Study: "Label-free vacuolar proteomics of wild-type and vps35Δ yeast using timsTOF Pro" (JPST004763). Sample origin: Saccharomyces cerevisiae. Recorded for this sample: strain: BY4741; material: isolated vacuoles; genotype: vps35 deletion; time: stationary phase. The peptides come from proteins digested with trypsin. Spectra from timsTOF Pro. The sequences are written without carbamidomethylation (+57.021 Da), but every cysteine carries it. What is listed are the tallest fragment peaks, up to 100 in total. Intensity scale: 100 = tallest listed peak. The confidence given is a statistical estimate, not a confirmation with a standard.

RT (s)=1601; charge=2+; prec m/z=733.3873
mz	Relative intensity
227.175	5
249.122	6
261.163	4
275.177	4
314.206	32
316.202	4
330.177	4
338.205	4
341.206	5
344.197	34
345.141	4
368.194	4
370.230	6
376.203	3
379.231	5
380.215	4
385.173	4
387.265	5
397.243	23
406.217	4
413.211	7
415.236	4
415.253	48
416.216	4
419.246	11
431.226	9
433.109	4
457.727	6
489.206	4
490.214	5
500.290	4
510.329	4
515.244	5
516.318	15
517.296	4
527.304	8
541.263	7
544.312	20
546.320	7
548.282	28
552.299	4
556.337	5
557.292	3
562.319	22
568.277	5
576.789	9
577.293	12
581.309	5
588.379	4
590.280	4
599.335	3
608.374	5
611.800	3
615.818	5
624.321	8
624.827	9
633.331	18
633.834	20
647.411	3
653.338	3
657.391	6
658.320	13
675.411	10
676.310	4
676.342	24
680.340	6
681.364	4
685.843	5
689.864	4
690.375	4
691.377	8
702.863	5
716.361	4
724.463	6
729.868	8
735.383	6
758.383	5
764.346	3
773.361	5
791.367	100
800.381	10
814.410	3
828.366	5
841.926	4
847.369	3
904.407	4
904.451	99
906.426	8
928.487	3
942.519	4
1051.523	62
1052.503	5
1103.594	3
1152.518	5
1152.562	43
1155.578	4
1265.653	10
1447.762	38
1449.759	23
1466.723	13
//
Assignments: 419.246 [y3 +MLR], 548.282 [y4 +E], 676.342 [y5 +Q], 791.367 [y6 +D], 904.451 [y7 +L], 1051.523 [y8 +F], 1152.562 [y9 +T], 576.789 [y9++], 1265.653 [y10 +L], 633.331 [y10++], 689.864 [y11++ +L], 314.206 [b3 +SLL], 415.253 [b4 +T], 562.319 [b5 +F], 675.411 [b6 +L], 773.361 [y6-H2O], 568.277 [y9-NH3++], 624.321 [y10-H2O++], 624.827 [y10-NH3++], 681.364 [y11-NH3++], 397.243 [b4-H2O], 544.312 [b5-H2O], 657.391 [b6-H2O], 647.411 [a6], 227.175 [internal-LL], 249.122 [internal-TF], 577.293 [y9++ isotope], 633.834 [y10++ isotope]
Matches:
1) SLLTFLDQEMLR - secure, 99%
Modifications: none
Intensity explained: 59%
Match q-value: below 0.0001
Neutral mass: 1464.760 Da
Stretches of unproven order: M10-R12